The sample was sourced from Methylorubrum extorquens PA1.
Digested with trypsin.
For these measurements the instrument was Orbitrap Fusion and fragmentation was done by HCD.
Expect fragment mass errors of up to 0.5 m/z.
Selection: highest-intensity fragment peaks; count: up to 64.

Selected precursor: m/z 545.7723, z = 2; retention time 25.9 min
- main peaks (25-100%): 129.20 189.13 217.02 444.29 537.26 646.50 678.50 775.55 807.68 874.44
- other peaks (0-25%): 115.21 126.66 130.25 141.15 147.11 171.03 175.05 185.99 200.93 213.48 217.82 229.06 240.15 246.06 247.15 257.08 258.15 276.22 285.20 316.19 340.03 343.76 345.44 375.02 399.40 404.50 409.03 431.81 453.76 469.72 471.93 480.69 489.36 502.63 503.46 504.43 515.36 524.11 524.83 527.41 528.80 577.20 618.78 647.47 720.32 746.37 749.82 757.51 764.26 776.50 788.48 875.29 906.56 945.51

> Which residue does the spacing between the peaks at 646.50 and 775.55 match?
Gap of 129.05 observed, consistent with residue mass 129.04 for glutamate (E).

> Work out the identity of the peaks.
* 175.05 = y1 +R
* 246.06 = y2 +A
* 345.44 = y3 +V
* 444.29 = y4 +V
* 646.50 = y6 +SD
* 775.55 = y7 +E
* 874.44 = y8 +V
* 217.02 = b2 +SE
* 316.19 = b3 +V
* 746.37 = b7
* 189.13 = a2
* 647.47 = y6 iso1
* 776.50 = y7 iso1
* 875.29 = y8 iso1

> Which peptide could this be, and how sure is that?
SEVESDVVAR
Posterior probability: 0.99

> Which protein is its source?
Polyphosphate kinase (ppk, A0A1S1P539), residues 2 to 11.

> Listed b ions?
b2, b3 and b7.

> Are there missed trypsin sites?
No site was missed.

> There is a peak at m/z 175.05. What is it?
At m/z 175.05 the ion is y1, which denotes the last residue (R), charge 1+.